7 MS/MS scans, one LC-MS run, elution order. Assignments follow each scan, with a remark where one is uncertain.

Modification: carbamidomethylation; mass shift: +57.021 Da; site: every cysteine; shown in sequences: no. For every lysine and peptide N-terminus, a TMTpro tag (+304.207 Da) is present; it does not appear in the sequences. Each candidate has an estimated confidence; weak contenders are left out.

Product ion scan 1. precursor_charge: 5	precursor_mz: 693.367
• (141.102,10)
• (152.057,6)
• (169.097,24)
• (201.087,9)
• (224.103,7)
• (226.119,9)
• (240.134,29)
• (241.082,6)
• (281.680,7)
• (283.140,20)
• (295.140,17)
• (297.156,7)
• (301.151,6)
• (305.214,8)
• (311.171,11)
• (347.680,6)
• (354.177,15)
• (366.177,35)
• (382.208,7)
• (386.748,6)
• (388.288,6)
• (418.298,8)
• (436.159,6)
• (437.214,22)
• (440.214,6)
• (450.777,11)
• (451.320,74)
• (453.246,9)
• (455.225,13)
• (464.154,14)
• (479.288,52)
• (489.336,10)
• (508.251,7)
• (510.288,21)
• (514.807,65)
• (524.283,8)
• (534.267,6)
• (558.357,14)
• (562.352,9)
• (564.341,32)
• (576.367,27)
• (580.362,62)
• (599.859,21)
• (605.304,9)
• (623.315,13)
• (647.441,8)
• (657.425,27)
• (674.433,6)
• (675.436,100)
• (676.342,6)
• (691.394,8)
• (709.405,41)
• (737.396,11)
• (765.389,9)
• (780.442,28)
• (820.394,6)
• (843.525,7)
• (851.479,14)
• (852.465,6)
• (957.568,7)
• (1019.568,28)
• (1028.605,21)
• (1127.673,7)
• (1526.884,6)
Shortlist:
1. LASVPAGGAVAVSAAPGS[+79.9663]AAPAAGSAPAAAEEK - 75%
2. LASVPAGGAVAVS[+79.9663]AAPGSAAPAAGSAPAAAEEK - 15%
3. LASVPAGGAVAVSAAPGSAAPAAGS[+79.9663]APAAAEEK - 5%
Too few site-determining ions to place the modification firmly.
Fragment assignments under the best match: PA-CO internal = 141.10 | PA internal = 169.10 | AE internal = 201.09 | PAG internal = 226.12 | AAP internal = 240.13 | y2-H2O^2+ = 281.68 | PAGG internal = 283.14 | AAPG internal = 297.16 | intact tag = 305.21 | AAPA internal = 311.17 | PAGGA internal = 354.18 | y4-NH3^2+ = 382.21 | b1 = 418.30 | PAAAE internal = 440.21 | y1 = 451.32 | y6-NH3^2+ = 453.25 | PAAGSA internal = 455.23 | PGS[+79.9663]AA internal = 464.15 | b2 = 489.34 | y7^2+ = 510.29 | b3-H2O = 558.36 | y2-H2O = 562.35 | b3 = 576.37 | y2 = 580.36 | a4 = 647.44 | b4-H2O = 657.43 | b4 = 675.44 | y3-H2O = 691.39 | y3 = 709.41 | y13^2+ = 737.40 | y4 = 780.44 | b6 = 843.53 | y5 = 851.48 | b8 = 957.57 | y7 = 1019.57 | b9 = 1028.61 | b10 = 1127.67 | b15 = 1526.88

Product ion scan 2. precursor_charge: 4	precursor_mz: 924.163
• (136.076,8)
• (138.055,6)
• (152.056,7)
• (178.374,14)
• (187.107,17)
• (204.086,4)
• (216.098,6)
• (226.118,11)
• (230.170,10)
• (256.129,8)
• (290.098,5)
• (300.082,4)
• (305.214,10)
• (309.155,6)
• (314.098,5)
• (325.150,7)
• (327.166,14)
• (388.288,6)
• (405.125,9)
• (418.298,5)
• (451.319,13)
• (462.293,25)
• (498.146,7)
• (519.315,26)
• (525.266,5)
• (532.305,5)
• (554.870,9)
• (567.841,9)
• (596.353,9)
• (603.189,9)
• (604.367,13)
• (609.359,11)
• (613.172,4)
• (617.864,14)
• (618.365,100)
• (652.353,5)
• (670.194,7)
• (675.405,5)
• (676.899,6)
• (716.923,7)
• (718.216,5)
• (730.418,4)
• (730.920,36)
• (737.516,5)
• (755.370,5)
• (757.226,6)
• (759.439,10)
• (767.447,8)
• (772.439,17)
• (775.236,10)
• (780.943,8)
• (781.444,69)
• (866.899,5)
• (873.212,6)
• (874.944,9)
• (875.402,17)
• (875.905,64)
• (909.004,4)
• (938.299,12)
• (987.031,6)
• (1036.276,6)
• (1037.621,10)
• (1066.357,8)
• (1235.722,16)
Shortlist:
1. KADNPTPQTPGTSSLSQLGAYGDS[+79.9663]EDS[+79.9663]DS - 15%
2. KADNPTPQTPGTS[+79.9663]SLSQLGAYGDSEDS[+79.9663]DS - 15%
3. KADNPTPQTPGTSS[+79.9663]LSQLGAYGDSEDS[+79.9663]DS - 10%
4. KADNPTPQT[+79.9663]PGTSSLSQLGAYGDSEDS[+79.9663]DS - 5%
5. another sequence or form - 55%
Too few site-determining ions to place the modification firmly.
Fragment assignments under the best match: imm(Y) = 136.08 | SQ internal = 216.10 | PQ internal = 226.12 | TPG internal = 256.13 | y3-H3PO4 = 290.10 | intact tag = 305.21 | TPQ-H2O internal = 309.16 | TPQ internal = 327.17 | y4-H3PO4 = 405.13 | b3^2+ = 462.29 | b4^2+ = 519.32 | PTPQT internal = 525.27 | b5^2+ = 567.84 | b6-H2O^2+ = 609.36 | b6^2+ = 618.37 | b8^2+ = 730.92 | b1 = 737.52 | b9-H2O^2+ = 772.44 | b9^2+ = 781.44 | y8-H3PO4 = 873.21 | b12^2+ = 909.00 | b14-H2O^2+ = 987.03 | y9-H3PO4 = 1036.28 | b4 = 1037.62 | b6 = 1235.72

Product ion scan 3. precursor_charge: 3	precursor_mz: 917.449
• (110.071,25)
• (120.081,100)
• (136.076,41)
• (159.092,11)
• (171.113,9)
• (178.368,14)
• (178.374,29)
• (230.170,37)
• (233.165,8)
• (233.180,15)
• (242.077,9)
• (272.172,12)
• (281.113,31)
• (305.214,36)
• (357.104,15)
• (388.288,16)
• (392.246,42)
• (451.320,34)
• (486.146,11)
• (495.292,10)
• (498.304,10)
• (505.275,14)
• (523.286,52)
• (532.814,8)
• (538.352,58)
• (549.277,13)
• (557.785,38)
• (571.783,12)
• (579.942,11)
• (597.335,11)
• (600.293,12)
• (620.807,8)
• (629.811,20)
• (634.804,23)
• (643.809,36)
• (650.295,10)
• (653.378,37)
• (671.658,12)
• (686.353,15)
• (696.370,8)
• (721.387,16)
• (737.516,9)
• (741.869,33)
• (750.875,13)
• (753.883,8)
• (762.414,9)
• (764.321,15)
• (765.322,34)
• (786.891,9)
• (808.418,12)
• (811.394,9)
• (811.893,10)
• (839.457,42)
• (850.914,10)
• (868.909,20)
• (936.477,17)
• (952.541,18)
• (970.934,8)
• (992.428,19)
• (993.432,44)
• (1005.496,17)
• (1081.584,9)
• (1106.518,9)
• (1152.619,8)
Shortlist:
1. SMPTSQS[+79.9663]HGSLTAELWDSK - 98%
Mods: phosphorylation on S7 | Monoisotopic mass: 2749.3279 Da | Residues the ladder does not order: P3-T4, S7-T12
Fragment assignments: imm(H) = 110.07 | imm(W) = 159.09 | intact tag = 305.21 | b1 = 392.25 | y1 = 451.32 | a2 = 495.29 | b2-H2O = 505.28 | b2 = 523.29 | y2 = 538.35 | b8-H3PO4^2+ = 571.78 | b9-H3PO4^2+ = 600.29 | b10-H3PO4^2+ = 643.81 | y3 = 653.38 | b4 = 721.39 | b12-H3PO4^2+ = 750.88 | b5 = 808.42 | y4 = 839.46 | b14-H3PO4^2+ = 850.91 | b6 = 936.48 | y5 = 952.54 | b7-H3PO4 = 1005.50 | y6 = 1081.58 | y7 = 1152.62

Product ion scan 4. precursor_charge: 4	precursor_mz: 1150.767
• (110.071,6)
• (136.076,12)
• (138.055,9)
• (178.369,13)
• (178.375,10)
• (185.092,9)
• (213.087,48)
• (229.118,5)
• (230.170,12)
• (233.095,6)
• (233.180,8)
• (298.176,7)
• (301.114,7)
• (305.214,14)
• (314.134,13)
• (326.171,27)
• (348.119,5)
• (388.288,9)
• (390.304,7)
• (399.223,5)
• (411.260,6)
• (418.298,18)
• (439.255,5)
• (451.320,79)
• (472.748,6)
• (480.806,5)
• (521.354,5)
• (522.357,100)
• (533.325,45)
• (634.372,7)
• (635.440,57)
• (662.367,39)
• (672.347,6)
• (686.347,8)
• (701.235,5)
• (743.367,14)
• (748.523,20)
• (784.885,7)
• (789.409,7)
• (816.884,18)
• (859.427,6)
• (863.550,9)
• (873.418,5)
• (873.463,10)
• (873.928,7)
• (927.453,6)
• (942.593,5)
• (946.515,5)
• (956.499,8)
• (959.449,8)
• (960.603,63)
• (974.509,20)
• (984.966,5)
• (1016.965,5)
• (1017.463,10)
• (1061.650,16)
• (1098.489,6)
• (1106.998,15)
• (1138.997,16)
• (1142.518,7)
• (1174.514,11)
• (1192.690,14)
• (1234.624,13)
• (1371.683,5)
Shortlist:
1. IDEPNTPYHNM[+15.9949]IGDDEDAYSDS[+79.9663]EGNEVMTPDILAK - 45%
2. IDEPNTPYHNM[+15.9949]IGDDEDAYS[+79.9663]DSEGNEVMTPDILAK - 40%
3. IDEPNTPYHNM[+15.9949]IGDDEDAY[+79.9663]SDSEGNEVMTPDILAK - 15%
Too few site-determining ions to place the modification firmly.
Fragment assignments under the best match: imm(H) = 110.07 | imm(Y) = 136.08 | PD-CO internal = 185.09 | PD internal = 213.09 | EV internal = 229.12 | MT internal = 233.10 | EGN internal = 301.11 | intact tag = 305.21 | TPD internal = 314.13 | PDI internal = 326.17 | a1 = 390.30 | b1 = 418.30 | PDIL internal = 439.26 | y1 = 451.32 | y6^2+ = 480.81 | y2 = 522.36 | b2 = 533.33 | a3 = 634.37 | y3 = 635.44 | b3 = 662.37 | b9^2+ = 686.35 | b10^2+ = 743.37 | y4 = 748.52 | b11^2+ = 816.88 | y5 = 863.55 | b5 = 873.46 | y6-H2O = 942.59 | a6 = 946.52 | b6-H2O = 956.50 | b14^2+ = 959.45 | y6 = 960.60 | b6 = 974.51 | b15^2+ = 1016.97 | b15^2+ M+1 = 1017.46 | y7 = 1061.65 | b17^2+ = 1139.00 | b18^2+ = 1174.51 | y8 = 1192.69 | b8 = 1234.62 | b9 = 1371.68

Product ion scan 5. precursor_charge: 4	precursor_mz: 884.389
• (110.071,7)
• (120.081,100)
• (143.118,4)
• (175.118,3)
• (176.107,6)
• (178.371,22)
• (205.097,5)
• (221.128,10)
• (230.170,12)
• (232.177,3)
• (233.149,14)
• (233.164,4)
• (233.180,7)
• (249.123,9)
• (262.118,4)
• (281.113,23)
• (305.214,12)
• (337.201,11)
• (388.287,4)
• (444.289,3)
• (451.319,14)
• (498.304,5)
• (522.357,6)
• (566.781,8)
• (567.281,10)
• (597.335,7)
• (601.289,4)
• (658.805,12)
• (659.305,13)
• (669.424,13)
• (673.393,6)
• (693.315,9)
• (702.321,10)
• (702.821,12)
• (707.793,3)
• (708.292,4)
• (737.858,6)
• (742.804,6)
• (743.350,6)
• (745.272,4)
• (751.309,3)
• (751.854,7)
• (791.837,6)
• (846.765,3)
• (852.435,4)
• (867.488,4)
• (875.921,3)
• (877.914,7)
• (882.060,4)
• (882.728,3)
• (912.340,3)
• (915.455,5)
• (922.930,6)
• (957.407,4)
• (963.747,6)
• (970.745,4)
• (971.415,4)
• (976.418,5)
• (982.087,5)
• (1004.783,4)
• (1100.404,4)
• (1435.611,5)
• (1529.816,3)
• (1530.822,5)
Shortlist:
1. RPDNTEDS[+79.9663]DSVLNDMSHGRDDEDGIFTL - 85%
2. another sequence or form - 15%
Mods: phosphorylation on S8 | Monoisotopic mass: 3533.5215 Da | Residues the ladder does not order: R1-D3, N4-D7, S8-D9, V11-E22, D23-F26, T27-L28
Fragment assignments: imm(H) = 110.07 | imm(F) = 120.08 | y2 = 233.15 | intact tag = 305.21 | b3^2+ = 337.20 | b7^2+ = 566.78 | b7^2+ M+1 = 567.28 | b8-H3PO4^2+ = 601.29 | b9-H3PO4^2+ = 658.81 | b9-H3PO4^2+ M+1 = 659.31 | b3 = 673.39 | b10-H3PO4^2+ = 702.32 | b10-H3PO4^2+ M+1 = 702.82 | b9^2+ = 707.79 | b9^2+ M+1 = 708.29 | b10^2+ = 751.31 | b11-H3PO4^2+ = 751.85 | b11-H2O^2+ = 791.84 | b14-H3PO4^2+ = 922.93 | b22^3+ = 957.41

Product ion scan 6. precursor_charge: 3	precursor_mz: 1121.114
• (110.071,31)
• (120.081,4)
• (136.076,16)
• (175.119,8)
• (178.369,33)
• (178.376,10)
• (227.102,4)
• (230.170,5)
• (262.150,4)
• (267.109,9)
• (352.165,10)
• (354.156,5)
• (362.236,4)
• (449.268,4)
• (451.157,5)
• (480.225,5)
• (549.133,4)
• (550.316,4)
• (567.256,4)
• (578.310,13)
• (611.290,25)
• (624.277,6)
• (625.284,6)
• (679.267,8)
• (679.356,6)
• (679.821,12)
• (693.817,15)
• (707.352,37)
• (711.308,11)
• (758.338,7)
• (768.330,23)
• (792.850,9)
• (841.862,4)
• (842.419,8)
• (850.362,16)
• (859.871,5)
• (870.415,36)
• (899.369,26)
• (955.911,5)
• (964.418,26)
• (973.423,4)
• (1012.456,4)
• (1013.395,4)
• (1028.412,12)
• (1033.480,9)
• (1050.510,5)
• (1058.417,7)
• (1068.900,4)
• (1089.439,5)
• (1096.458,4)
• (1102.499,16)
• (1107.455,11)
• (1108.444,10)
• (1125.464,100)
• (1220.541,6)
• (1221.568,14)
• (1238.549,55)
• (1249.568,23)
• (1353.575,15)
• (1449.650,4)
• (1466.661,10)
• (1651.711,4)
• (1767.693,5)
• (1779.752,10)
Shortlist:
1. GSEEYYS[+79.9663]FHES[+79.9663]DLDLPEMGSGSMSSR - 99%
Mods: phosphorylation on S7 and phosphorylation on S11 | Monoisotopic mass: 3360.3202 Da | Residues the ladder does not order: S7-D12, M23-S24
Fragment assignments: imm(H) = 110.07 | imm(F) = 120.08 | imm(Y) = 136.08 | y1 = 175.12 | PE internal = 227.10 | y2 = 262.15 | HE internal = 267.11 | b1 = 362.24 | b2 = 449.27 | y4 = 480.23 | HES[+79.9663]D internal = 549.13 | a3 = 550.32 | y5 = 567.26 | b3 = 578.31 | y6 = 624.28 | a4 = 679.36 | b9-H3PO4^2+ = 693.82 | b4 = 707.35 | y7 = 711.31 | b10-H3PO4^2+ = 758.34 | y8 = 768.33 | a5 = 842.42 | b5 = 870.42 | y9 = 899.37 | y10 = 1028.41 | b6 = 1033.48 | b7-H3PO4 = 1102.50 | y11-H2O = 1107.46 | y11-NH3 = 1108.44 | y11 = 1125.46 | y12-H2O = 1220.54 | y12 = 1238.55 | b8-H3PO4 = 1249.57 | y13 = 1353.58 | y14 = 1466.66 | y17-H3PO4 = 1779.75

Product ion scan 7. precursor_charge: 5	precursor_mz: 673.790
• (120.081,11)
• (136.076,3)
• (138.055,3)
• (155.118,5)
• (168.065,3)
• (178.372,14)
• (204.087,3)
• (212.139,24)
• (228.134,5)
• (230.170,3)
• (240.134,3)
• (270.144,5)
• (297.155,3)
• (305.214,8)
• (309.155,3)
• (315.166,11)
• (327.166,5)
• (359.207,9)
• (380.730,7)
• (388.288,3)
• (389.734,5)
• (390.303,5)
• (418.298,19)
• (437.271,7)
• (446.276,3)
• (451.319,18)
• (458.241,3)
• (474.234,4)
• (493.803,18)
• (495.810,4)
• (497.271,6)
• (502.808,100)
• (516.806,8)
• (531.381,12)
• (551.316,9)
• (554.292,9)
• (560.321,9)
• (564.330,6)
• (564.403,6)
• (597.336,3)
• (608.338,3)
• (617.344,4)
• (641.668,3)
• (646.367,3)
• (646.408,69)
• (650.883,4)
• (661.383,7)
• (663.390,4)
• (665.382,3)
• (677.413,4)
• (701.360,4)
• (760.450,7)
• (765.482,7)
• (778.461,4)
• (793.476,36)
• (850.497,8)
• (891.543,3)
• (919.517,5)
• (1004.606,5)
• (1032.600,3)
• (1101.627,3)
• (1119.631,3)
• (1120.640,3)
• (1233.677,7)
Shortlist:
1. GTTITLVLKEEASDYLELDTIK - 90%
Mods: only the fixed ones | Monoisotopic mass: 3363.9210 Da | Residues the ladder does not order: G1-T3, V7-T20
Fragment assignments: imm(Y) = 136.08 | intact tag = 305.21 | y1 = 451.32 | b3 = 564.33 | y2 = 564.40 | b4 = 677.41 | b5-H2O = 760.45 | b5 = 778.46 | b6 = 891.54

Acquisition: The sample analysed here came from Mus musculus. For digestion, trypsin was used. How were the spectra acquired? On Orbitrap Fusion Lumos, using HCD.